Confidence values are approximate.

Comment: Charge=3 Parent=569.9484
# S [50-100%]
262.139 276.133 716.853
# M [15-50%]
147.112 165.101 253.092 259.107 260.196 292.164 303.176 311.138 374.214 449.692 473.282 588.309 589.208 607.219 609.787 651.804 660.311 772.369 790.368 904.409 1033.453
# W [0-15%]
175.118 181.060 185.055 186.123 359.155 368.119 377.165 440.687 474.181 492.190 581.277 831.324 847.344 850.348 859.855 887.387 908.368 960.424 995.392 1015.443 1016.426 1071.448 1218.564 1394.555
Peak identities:
175.118 → y1 +R
303.176 → y3 +AG
374.214 → y4 +A
473.282 → y5 +V
588.309 → y6 +D
790.368 → y8 +SD
904.409 → y9 +N
1033.453 → y10 +E
581.277 → y11^2+ +K
1218.564 → y12 +G
609.787 → y12^2+
660.311 → y13^2+ +T
716.853 → y14^2+ +L
276.133 → b2 +FQ
887.387 → y9-NH3
1015.443 → y10-H2O
1016.426 → y10-NH3
651.804 → y13-NH3^2+
259.107 → b2-NH3
186.123 → internal GK
Top candidate: FQLTGKENSDDVAAGR
Estimated confidence: 99%
Mods: none; Elemental formula: C71H114N22O27; Monoisotopic mass: 1706.8224 Da; Error: +0.6 ppm; Matched intensity: 55%; Bonds covered: 12 of 15; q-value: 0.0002

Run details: The sample was taken from Mycolicibacterium smegmatis. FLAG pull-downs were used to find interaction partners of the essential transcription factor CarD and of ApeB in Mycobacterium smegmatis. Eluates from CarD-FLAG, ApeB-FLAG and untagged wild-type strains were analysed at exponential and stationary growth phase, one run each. Sample details: material: cells; genotype: wild type (untagged); time: stationary phase (24 h); medium: Middlebrook 7H9 with 0.2% glycerol and 0.05% Tween 80; extract: anti-FLAG immunoprecipitation eluate. Cleavage enzyme: trypsin. How were the spectra acquired? On Orbitrap Fusion Lumos, using HCD.